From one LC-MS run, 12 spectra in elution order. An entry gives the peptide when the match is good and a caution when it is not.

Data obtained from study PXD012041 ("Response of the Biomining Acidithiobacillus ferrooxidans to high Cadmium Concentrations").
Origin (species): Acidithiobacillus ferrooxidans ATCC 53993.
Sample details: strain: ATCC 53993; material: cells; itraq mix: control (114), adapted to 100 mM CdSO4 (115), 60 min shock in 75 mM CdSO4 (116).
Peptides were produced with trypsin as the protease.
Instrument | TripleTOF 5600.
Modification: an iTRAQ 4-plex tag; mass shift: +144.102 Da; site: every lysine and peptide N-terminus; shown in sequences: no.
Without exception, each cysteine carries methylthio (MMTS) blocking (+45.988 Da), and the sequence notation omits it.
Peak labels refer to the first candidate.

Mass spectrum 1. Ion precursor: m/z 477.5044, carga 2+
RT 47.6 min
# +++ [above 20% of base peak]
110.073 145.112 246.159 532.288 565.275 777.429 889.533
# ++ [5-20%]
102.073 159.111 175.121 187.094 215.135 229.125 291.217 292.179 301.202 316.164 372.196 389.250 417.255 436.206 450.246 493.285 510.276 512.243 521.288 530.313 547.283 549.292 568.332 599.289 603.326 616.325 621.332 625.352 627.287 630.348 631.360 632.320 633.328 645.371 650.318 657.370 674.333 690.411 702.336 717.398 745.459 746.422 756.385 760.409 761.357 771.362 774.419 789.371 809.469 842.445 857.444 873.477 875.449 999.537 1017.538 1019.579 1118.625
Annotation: -
Interpretation: no confident match

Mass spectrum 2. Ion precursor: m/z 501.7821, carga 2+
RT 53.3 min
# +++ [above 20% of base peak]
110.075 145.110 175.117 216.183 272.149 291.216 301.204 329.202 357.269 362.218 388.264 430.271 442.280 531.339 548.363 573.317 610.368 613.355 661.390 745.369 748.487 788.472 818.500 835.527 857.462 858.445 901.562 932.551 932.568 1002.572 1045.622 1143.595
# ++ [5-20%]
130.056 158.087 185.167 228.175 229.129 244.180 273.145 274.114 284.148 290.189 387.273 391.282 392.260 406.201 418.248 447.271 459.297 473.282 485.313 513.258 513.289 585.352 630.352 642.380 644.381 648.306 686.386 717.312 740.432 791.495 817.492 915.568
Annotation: -
Interpretation: no confident match

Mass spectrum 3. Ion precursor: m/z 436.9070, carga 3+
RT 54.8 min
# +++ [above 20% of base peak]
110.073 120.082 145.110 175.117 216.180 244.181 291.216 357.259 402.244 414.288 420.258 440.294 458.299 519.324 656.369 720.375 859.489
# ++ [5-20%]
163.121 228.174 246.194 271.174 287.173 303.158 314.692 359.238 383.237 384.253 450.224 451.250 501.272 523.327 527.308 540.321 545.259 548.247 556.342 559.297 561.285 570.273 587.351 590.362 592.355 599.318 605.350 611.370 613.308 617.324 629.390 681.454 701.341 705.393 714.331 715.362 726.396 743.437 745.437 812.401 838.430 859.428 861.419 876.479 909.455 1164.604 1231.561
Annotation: -
Interpretation: not identified

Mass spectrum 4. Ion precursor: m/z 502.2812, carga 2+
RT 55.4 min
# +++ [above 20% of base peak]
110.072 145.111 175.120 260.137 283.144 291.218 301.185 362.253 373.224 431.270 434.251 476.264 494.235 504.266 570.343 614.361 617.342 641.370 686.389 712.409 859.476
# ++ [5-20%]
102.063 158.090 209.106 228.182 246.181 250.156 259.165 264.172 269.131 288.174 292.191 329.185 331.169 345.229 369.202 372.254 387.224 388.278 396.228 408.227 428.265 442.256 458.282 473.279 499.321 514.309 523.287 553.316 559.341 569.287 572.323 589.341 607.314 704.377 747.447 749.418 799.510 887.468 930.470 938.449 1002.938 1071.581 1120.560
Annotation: y1 +R = 175.12; y4 +GQL = 473.28; y5 +P = 570.34; y6 +A = 641.37; y7 +A = 712.41; b3 +FAA = 434.25; y1-NH3 = 158.09; y5-NH3 = 553.32
Interpretation: FAAPGQLR - leaning, 75%

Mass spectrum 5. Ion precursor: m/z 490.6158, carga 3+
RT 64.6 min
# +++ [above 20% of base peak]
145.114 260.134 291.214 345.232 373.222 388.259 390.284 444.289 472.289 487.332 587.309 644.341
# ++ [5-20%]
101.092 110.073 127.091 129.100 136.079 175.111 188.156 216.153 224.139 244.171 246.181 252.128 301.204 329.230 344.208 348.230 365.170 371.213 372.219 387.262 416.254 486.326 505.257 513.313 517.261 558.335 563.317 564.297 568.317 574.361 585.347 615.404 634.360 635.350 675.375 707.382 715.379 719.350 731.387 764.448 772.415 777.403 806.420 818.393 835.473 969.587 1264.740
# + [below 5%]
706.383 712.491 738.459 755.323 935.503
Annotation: -
Interpretation: no peptide assigned

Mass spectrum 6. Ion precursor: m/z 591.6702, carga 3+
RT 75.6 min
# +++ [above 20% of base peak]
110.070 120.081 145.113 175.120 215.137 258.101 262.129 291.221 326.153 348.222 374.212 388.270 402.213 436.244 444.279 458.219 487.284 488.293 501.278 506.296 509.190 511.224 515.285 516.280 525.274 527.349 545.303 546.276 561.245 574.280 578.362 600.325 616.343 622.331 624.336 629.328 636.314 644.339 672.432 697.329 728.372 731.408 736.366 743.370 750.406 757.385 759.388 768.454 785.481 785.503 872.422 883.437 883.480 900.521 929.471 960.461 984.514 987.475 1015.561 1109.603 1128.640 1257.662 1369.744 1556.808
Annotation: -
Interpretation: none found

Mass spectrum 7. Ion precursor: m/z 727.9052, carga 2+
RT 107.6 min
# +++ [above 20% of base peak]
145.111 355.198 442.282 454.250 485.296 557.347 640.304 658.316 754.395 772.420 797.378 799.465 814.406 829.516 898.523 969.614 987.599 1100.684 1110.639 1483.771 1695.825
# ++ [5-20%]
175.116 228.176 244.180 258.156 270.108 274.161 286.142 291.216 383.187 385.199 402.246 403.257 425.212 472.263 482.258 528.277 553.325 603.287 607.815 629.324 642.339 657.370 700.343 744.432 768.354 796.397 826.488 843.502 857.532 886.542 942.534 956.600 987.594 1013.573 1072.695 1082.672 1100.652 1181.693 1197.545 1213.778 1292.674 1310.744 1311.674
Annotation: -
Interpretation: unidentified

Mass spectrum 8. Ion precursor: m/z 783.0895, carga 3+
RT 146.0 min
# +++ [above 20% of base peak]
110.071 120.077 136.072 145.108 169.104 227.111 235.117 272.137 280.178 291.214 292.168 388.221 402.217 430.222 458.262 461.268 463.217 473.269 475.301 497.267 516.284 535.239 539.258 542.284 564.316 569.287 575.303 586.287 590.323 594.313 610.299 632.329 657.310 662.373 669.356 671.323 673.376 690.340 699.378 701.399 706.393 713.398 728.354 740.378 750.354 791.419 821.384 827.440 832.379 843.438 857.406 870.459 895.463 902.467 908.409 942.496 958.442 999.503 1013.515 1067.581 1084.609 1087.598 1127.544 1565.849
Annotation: -
Interpretation: unidentified

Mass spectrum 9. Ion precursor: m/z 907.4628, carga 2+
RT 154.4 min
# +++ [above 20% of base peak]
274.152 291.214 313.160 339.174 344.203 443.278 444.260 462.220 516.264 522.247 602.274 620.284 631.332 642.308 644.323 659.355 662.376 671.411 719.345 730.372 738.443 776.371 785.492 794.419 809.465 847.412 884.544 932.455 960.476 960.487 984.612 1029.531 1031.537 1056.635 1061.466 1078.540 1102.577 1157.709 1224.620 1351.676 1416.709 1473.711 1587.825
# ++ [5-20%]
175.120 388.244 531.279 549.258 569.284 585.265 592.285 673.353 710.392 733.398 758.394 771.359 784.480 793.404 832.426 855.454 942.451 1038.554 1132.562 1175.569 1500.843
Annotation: -
Interpretation: none found

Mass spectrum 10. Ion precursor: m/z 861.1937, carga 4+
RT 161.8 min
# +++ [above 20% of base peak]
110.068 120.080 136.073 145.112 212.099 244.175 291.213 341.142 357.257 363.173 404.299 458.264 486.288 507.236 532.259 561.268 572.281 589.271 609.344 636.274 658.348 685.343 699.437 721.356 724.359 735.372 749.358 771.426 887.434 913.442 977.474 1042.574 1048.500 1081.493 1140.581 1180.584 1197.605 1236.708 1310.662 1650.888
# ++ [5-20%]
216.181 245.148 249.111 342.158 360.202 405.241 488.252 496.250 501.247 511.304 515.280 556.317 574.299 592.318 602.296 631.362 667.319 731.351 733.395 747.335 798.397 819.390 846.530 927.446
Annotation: -
Interpretation: unknown

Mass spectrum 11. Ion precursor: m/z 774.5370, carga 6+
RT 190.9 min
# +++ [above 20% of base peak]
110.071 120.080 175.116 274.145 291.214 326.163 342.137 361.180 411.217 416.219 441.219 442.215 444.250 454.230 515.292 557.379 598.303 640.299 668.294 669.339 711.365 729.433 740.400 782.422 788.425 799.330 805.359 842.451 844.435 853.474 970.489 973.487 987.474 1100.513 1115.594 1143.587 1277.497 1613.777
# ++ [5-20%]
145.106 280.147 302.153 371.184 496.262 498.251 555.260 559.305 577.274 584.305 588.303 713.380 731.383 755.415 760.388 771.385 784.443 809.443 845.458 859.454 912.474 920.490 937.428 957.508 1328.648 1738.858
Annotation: -
Interpretation: not identified

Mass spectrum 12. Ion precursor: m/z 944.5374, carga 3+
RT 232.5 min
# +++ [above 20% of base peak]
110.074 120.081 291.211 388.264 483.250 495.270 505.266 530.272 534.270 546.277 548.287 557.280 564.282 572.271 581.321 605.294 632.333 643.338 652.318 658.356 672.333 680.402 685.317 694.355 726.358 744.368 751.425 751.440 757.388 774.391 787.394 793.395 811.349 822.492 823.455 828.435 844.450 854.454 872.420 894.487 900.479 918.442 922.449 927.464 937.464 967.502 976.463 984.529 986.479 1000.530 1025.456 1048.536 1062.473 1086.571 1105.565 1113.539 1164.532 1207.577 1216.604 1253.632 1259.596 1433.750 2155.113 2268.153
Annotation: -
Interpretation: no reliable match